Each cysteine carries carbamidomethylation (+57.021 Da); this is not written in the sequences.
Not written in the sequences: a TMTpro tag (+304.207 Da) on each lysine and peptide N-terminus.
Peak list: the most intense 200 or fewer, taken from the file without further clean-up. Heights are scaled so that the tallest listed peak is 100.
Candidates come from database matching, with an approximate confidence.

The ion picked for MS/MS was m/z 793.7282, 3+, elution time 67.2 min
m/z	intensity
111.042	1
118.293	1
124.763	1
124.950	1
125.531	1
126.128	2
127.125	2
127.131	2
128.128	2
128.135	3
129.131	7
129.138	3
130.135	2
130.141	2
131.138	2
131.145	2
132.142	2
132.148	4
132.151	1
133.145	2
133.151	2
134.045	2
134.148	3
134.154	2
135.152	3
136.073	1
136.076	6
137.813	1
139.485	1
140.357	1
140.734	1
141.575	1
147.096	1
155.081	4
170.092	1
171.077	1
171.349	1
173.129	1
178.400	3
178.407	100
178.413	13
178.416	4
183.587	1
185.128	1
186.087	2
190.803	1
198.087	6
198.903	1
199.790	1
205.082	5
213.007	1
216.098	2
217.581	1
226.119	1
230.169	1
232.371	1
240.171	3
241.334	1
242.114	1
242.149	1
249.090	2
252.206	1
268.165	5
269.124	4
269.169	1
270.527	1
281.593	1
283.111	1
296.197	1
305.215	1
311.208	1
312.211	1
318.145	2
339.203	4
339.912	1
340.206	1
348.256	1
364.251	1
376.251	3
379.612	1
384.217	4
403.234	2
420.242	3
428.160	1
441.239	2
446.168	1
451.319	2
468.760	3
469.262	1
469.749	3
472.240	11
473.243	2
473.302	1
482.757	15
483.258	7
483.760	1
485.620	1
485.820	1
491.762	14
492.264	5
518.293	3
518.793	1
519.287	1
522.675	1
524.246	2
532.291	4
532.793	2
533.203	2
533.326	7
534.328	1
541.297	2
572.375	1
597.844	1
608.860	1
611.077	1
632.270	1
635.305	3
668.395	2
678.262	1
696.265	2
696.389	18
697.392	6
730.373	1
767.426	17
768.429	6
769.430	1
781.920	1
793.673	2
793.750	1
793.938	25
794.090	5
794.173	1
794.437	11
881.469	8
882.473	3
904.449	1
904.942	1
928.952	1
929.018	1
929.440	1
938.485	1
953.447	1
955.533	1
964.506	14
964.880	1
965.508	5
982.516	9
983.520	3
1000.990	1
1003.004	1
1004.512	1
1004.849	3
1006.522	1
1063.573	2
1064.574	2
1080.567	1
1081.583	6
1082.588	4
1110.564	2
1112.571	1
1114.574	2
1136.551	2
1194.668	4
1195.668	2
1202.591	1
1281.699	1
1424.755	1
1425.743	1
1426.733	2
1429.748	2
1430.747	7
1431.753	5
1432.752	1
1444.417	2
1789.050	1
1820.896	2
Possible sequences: {"DLYANTVLSGGTTM(+15.99)YPGIAD": "99%"}
Modifications: oxidation on M14; Formula: C98[13C]7H164N22[15N]2O36S; Calculated monoisotopic mass: 2378.1636 Da; Error: -0.4 ppm; Bonds covered: 12 of 19; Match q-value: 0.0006; Observed mass: 2378.163 Da; Specificity: one end was not made by the enzyme
What each peak is: reporter ion at 126.128, reporter ion at 127.125, reporter ion at 127.131, reporter ion at 128.128, reporter ion at 128.135, reporter ion at 129.131, reporter ion at 129.138, reporter ion at 130.135, reporter ion at 130.141, reporter ion at 131.138, reporter ion at 131.145, reporter ion at 132.142, reporter ion at 132.148, reporter ion at 132.151, reporter ion at 133.145, reporter ion at 133.151, reporter ion at 134.148, reporter ion at 134.154, reporter ion at 135.152, immonium Y at 136.076, GGT-H2O internal at 198.087, y(2)+ at 205.082, GGT internal at 216.098, GIA internal at 242.149, PGI internal at 268.165, PGI internal isotope at 269.169, cleaved tag at 305.215, YPG internal at 318.145, PGIA internal at 339.203, PGIA internal isotope at 340.206, b(1)+ at 420.242, y(5)+ at 472.240, y(5)+ isotope at 473.243, b(2)+ at 533.326, b(2)+ isotope at 534.328, y(6)+ at 635.305, a(3)+ at 668.395, b(3)+ at 696.389, b(3)+ isotope at 697.392, b(4)+ at 767.426, b(4)+ isotope at 768.429, b(4)+ 2nd isotope at 769.430, b(5)+ at 881.469, b(5)+ isotope at 882.473, b(6)-H2O+ at 964.506, b(6)-H2O+ isotope at 965.508, b(6)+ at 982.516, b(6)+ isotope at 983.520, b(7)-H2O+ at 1063.573, b(7)-H2O+ isotope at 1064.574, b(7)+ at 1081.583, b(7)+ isotope at 1082.588, b(8)+ at 1194.668, b(8)+ isotope at 1195.668, b(9)+ at 1281.699

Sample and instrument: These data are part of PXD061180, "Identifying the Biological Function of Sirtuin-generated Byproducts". The sample derives from Homo sapiens. The proteins underwent trypsin digestion. Mass spectrometer: Orbitrap Fusion Lumos. Fragmentation method: HCD.